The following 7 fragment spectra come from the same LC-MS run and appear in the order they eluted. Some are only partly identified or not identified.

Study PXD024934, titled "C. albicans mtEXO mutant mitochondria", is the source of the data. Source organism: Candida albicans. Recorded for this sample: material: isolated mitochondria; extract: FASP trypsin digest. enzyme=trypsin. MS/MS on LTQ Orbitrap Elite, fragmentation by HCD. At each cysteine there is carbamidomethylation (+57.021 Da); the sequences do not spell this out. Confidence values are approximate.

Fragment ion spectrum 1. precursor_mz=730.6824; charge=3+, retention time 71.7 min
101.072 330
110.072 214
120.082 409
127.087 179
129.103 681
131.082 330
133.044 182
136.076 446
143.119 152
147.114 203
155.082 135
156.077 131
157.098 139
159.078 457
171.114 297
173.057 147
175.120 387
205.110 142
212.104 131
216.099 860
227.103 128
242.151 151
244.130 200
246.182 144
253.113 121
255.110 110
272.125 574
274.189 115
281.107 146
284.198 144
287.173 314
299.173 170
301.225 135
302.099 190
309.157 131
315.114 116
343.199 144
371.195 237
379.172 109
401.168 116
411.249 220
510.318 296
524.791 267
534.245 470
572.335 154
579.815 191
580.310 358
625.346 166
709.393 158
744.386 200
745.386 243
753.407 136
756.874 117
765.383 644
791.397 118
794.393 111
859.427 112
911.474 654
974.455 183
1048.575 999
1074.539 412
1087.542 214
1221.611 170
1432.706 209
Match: SAGVGACGPPNFYGTQDVHVR via the M+1 peak
Reliability: confident, 99%
Share of listed intensity explained: 43%
Protein: serine C-palmitoyltransferase (CAALFM_CR08640CA, Q5A325)
Protein's organism: Candida albicans
Matched peaks:
101.072 330 Imm-Q
110.072 214 Imm-H
120.082 409 Imm-F
127.087 179 unassigned
129.103 681 unassigned
131.082 330 a2
133.044 182 Imm-C(cam)
136.076 446 Imm-Y
143.119 152 unassigned
147.114 203 unassigned
155.082 135 unassigned
156.077 131 unassigned
157.098 139 unassigned
159.078 457 b2
171.114 297 unassigned
173.057 147 unassigned
175.120 387 y1
205.110 142 unassigned
212.104 131 unassigned
216.099 860 b3
227.103 128 unassigned
242.151 151 unassigned
244.130 200 unassigned
246.182 144 unassigned
253.113 121 unassigned
255.110 110 unassigned
272.125 574 unassigned
274.189 115 y2
281.107 146 unassigned
284.198 144 unassigned
287.173 314 unassigned
299.173 170 unassigned
301.225 135 unassigned
302.099 190 unassigned
309.157 131 int PPN
315.114 116 int CGP
343.199 144 unassigned
371.195 237 unassigned
379.172 109 unassigned
401.168 116 unassigned
411.249 220 y3
510.318 296 y4
524.791 267 unassigned
534.245 470 unassigned
572.335 154 unassigned
579.815 191 unassigned
580.310 358 unassigned
625.346 166 y5
709.393 158 unassigned
744.386 200 unassigned
745.386 243 unassigned
753.407 136 y6
756.874 117 y13-NH3^2
765.383 644 y13^2
791.397 118 unassigned
794.393 111 unassigned
859.427 112 unassigned
911.474 654 y8
974.455 183 unassigned
1048.575 999 unassigned
1074.539 412 y9
1087.542 214 unassigned
1221.611 170 y10
1432.706 209 y12

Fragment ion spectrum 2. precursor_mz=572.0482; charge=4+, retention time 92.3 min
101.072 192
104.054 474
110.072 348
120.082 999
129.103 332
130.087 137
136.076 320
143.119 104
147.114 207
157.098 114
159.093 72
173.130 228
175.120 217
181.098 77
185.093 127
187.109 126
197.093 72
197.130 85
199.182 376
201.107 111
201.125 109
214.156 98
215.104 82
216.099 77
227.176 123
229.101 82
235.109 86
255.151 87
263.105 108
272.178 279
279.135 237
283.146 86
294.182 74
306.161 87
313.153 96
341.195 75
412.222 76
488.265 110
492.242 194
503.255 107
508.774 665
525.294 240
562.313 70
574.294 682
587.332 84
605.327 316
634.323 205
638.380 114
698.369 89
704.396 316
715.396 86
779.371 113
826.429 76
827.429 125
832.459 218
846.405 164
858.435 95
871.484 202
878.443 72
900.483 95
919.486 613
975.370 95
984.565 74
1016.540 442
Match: LLDDGKNDQSDVLGVQVFGHK via the M+1 peak
Reliability: probable, 90%
Share of listed intensity explained: 28%
Protein: Dihydroorotate dehydrogenase (quinone), mitochondrial (URA9, Q874I4)
Protein's organism: Candida albicans
Matched peaks:
101.072 192 Imm-Q
104.054 474 unassigned
110.072 348 Imm-H
120.082 999 Imm-F
129.103 332 y1-H2O
130.087 137 y1-NH3
136.076 320 unassigned
143.119 104 unassigned
147.114 207 y1
157.098 114 unassigned
159.093 72 unassigned
173.130 228 unassigned
175.120 217 unassigned
181.098 77 unassigned
185.093 127 unassigned
187.109 126 unassigned
197.093 72 unassigned
197.130 85 unassigned
199.182 376 a2
201.107 111 unassigned
201.125 109 unassigned
214.156 98 unassigned
215.104 82 unassigned
216.099 77 unassigned
227.176 123 b2
229.101 82 unassigned
235.109 86 unassigned
255.151 87 unassigned
263.105 108 unassigned
272.178 279 unassigned
279.135 237 unassigned
283.146 86 unassigned
294.182 74 unassigned
306.161 87 unassigned
313.153 96 unassigned
341.195 75 y3
412.222 76 unassigned
488.265 110 y4
492.242 194 unassigned
503.255 107 unassigned
508.774 665 unassigned
525.294 240 unassigned
562.313 70 unassigned
574.294 682 unassigned
587.332 84 y5
605.327 316 unassigned
634.323 205 unassigned
638.380 114 unassigned
698.369 89 y6-NH3
704.396 316 unassigned
715.396 86 y6
779.371 113 unassigned
826.429 76 unassigned
827.429 125 unassigned
832.459 218 unassigned
846.405 164 unassigned
858.435 95 unassigned
871.484 202 y8
878.443 72 unassigned
900.483 95 unassigned
919.486 613 unassigned
975.370 95 unassigned
984.565 74 y9
1016.540 442 unassigned

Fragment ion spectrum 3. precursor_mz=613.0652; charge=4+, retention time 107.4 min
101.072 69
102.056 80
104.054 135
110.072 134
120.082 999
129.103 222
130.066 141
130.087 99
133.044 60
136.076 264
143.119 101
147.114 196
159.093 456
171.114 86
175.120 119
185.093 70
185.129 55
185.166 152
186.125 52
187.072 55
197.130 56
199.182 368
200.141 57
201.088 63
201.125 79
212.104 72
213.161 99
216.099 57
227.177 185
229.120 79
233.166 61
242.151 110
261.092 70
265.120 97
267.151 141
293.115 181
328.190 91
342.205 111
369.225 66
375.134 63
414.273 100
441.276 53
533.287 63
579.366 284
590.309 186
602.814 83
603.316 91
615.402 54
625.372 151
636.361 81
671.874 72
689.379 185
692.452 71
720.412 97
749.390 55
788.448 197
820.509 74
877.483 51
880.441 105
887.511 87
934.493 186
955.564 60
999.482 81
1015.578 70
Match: LIMENFGDWANTTTTKPNPGIK via the M+1 peak
Reliability: probable, 90%
Share of listed intensity explained: 40%
Protein: Alpha-MPP (MAS2, A0A1D8PN84)
Protein's organism: Candida albicans
Matched peaks:
101.072 69 unassigned
102.056 80 Imm-E
104.054 135 Imm-M
110.072 134 unassigned
120.082 999 Imm-F
129.103 222 y1-H2O
130.066 141 unassigned
130.087 99 y1-NH3
133.044 60 unassigned
136.076 264 unassigned
143.119 101 unassigned
147.114 196 y1
159.093 456 Imm-W
171.114 86 unassigned
175.120 119 unassigned
185.093 70 unassigned
185.129 55 unassigned
185.166 152 unassigned
186.125 52 unassigned
187.072 55 unassigned
197.130 56 unassigned
199.182 368 a2
200.141 57 unassigned
201.088 63 unassigned
201.125 79 unassigned
212.104 72 unassigned
213.161 99 unassigned
216.099 57 unassigned
227.177 185 b2
229.120 79 unassigned
233.166 61 unassigned
242.151 110 unassigned
261.092 70 unassigned
265.120 97 unassigned
267.151 141 unassigned
293.115 181 unassigned
328.190 91 unassigned
342.205 111 unassigned
369.225 66 unassigned
375.134 63 int MEN
414.273 100 y4
441.276 53 unassigned
533.287 63 unassigned
579.366 284 unassigned
590.309 186 unassigned
602.814 83 unassigned
603.316 91 unassigned
615.402 54 unassigned
625.372 151 y6
636.361 81 y12^2
671.874 72 y13^2
689.379 185 unassigned
692.452 71 unassigned
720.412 97 unassigned
749.390 55 unassigned
788.448 197 unassigned
820.509 74 unassigned
877.483 51 unassigned
880.441 105 unassigned
887.511 87 unassigned
934.493 186 unassigned
955.564 60 y9
999.482 81 unassigned
1015.578 70 unassigned

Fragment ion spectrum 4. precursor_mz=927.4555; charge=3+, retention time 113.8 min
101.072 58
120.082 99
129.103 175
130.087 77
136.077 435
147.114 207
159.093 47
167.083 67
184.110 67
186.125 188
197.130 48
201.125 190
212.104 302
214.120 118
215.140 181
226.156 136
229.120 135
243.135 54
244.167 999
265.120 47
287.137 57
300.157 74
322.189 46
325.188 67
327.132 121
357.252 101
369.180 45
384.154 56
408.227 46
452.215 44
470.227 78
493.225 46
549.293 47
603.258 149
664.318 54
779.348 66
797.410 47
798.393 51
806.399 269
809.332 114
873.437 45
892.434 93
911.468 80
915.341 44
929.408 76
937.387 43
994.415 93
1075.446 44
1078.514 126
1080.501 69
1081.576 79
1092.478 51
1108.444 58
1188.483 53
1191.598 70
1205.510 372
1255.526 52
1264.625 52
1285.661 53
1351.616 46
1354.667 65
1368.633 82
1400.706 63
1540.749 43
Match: DIASTLANSPNITYLPNGGAGGSDSDGSK via the M+1 peak
Reliability: probable, 85%
Lower-ranked matches: DIASTLANSPN[Deamidated]ITYLPNGGAGGSDSDGSK - unlikely, 5%
Share of listed intensity explained: 34%
Matched peaks under the best match:
101.072 58 unassigned
120.082 99 unassigned
129.103 175 y1-H2O
130.087 77 y1-NH3
136.077 435 Imm-Y
147.114 207 y1
159.093 47 unassigned
167.083 67 unassigned
184.110 67 unassigned
186.125 188 unassigned
197.130 48 unassigned
201.125 190 a2
212.104 302 unassigned
214.120 118 unassigned
215.140 181 unassigned
226.156 136 unassigned
229.120 135 b2
243.135 54 unassigned
244.167 999 unassigned
265.120 47 unassigned
287.137 57 unassigned
300.157 74 b3
322.189 46 unassigned
325.188 67 int PNI
327.132 121 unassigned
357.252 101 unassigned
369.180 45 b4-H2O
384.154 56 unassigned
408.227 46 unassigned
452.215 44 unassigned
470.227 78 b5-H2O
493.225 46 y5
549.293 47 unassigned
603.258 149 y14^2
664.318 54 unassigned
779.348 66 unassigned
797.410 47 unassigned
798.393 51 unassigned
806.399 269 unassigned
809.332 114 y9
873.437 45 b9
892.434 93 unassigned
911.468 80 unassigned
915.341 44 unassigned
929.408 76 unassigned
937.387 43 y11
994.415 93 y12
1075.446 44 unassigned
1078.514 126 unassigned
1080.501 69 unassigned
1081.576 79 unassigned
1092.478 51 unassigned
1108.444 58 unassigned
1188.483 53 y14-NH3
1191.598 70 unassigned
1205.510 372 y14
1255.526 52 unassigned
1264.625 52 unassigned
1285.661 53 unassigned
1351.616 46 unassigned
1354.667 65 unassigned
1368.633 82 unassigned
1400.706 63 unassigned
1540.749 43 unassigned

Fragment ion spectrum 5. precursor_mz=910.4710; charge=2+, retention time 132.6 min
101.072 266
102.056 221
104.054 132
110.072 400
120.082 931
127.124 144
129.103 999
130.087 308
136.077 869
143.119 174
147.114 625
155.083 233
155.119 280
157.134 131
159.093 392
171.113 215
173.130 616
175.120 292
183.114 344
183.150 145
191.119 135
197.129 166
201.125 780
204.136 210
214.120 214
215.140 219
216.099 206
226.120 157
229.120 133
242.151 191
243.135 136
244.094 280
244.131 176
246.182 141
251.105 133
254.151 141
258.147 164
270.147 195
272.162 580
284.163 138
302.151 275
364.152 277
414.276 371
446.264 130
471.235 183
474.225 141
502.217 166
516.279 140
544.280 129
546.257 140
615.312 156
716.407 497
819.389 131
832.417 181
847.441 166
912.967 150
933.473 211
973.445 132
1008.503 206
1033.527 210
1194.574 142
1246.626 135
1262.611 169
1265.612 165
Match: TVAVTADQWMPMIEVK via the M+1 peak
Reliability: probable, 90%
Share of listed intensity explained: 38%
Protein: tRNA (Guanosine(18)-2'-O)-methyltransferase (CAALFM_C403830WA, A0A1D8PLX4)
Protein's organism: Candida albicans
Matched peaks:
101.072 266 Imm-Q
102.056 221 Imm-E
104.054 132 Imm-M
110.072 400 unassigned
120.082 931 unassigned
127.124 144 unassigned
129.103 999 y1-H2O
130.087 308 y1-NH3
136.077 869 unassigned
143.119 174 unassigned
147.114 625 y1
155.083 233 unassigned
155.119 280 unassigned
157.134 131 unassigned
159.093 392 Imm-W
171.113 215 unassigned
173.130 616 a2
175.120 292 unassigned
183.114 344 b2-H2O
183.150 145 unassigned
191.119 135 unassigned
197.129 166 unassigned
201.125 780 b2
204.136 210 unassigned
214.120 214 unassigned
215.140 219 unassigned
216.099 206 unassigned
226.120 157 unassigned
229.120 133 unassigned
242.151 191 unassigned
243.135 136 unassigned
244.094 280 unassigned
244.131 176 unassigned
246.182 141 y2
251.105 133 unassigned
254.151 141 b3-H2O
258.147 164 unassigned
270.147 195 unassigned
272.162 580 b3
284.163 138 unassigned
302.151 275 unassigned
364.152 277 unassigned
414.276 371 unassigned
446.264 130 unassigned
471.235 183 unassigned
474.225 141 unassigned
502.217 166 unassigned
516.279 140 unassigned
544.280 129 unassigned
546.257 140 unassigned
615.312 156 unassigned
716.407 497 y6
819.389 131 unassigned
832.417 181 unassigned
847.441 166 y7
912.967 150 unassigned
933.473 211 unassigned
973.445 132 unassigned
1008.503 206 unassigned
1033.527 210 y8
1194.574 142 unassigned
1246.626 135 unassigned
1262.611 169 unassigned
1265.612 165 unassigned

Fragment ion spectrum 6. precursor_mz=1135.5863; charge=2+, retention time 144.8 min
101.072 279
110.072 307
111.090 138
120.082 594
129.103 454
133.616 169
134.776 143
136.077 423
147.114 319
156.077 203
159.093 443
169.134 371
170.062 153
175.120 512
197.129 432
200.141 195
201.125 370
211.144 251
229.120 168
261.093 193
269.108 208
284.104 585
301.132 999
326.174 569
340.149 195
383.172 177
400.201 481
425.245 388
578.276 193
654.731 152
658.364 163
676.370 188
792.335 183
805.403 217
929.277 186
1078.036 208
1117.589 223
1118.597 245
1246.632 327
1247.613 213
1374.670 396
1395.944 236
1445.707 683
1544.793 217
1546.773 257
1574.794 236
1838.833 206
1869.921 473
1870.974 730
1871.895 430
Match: WNVPVEVAQEQALNLMNASR via the M+1 peak
Reliability: confident, 99%
Share of listed intensity explained: 43%
Protein: Ribosome-releasing factor 2, mitochondrial (MEF2, Q5AAV3)
Protein's organism: Candida albicans
Matched peaks:
101.072 279 Imm-Q
110.072 307 unassigned
111.090 138 unassigned
120.082 594 unassigned
129.103 454 unassigned
133.616 169 unassigned
134.776 143 unassigned
136.077 423 unassigned
147.114 319 unassigned
156.077 203 unassigned
159.093 443 Imm-W
169.134 371 unassigned
170.062 153 unassigned
175.120 512 y1
197.129 432 unassigned
200.141 195 unassigned
201.125 370 unassigned
211.144 251 unassigned
229.120 168 unassigned
261.093 193 unassigned
269.108 208 unassigned
284.104 585 b2-NH3
301.132 999 b2
326.174 569 int PVE
340.149 195 unassigned
383.172 177 b3-NH3
400.201 481 b3
425.245 388 int VPVE
578.276 193 y5
654.731 152 unassigned
658.364 163 unassigned
676.370 188 unassigned
792.335 183 unassigned
805.403 217 y7
929.277 186 unassigned
1078.036 208 unassigned
1117.589 223 y10
1118.597 245 y10 isotope
1246.632 327 y11
1247.613 213 unassigned
1374.670 396 y12
1395.944 236 unassigned
1445.707 683 y13
1544.793 217 y14
1546.773 257 unassigned
1574.794 236 unassigned
1838.833 206 unassigned
1869.921 473 unassigned
1870.974 730 unassigned
1871.895 430 unassigned

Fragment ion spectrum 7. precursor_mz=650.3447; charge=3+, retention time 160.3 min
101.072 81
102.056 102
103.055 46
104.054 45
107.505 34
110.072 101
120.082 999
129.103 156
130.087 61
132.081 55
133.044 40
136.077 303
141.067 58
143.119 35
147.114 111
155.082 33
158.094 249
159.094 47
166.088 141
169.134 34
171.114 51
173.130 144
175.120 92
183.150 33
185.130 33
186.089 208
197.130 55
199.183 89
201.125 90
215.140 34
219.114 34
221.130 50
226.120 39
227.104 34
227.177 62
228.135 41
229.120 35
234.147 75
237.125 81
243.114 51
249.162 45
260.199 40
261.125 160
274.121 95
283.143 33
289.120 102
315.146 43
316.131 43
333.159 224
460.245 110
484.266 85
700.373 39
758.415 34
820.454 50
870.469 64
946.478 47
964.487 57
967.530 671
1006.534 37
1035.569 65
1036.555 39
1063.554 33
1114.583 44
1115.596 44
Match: none found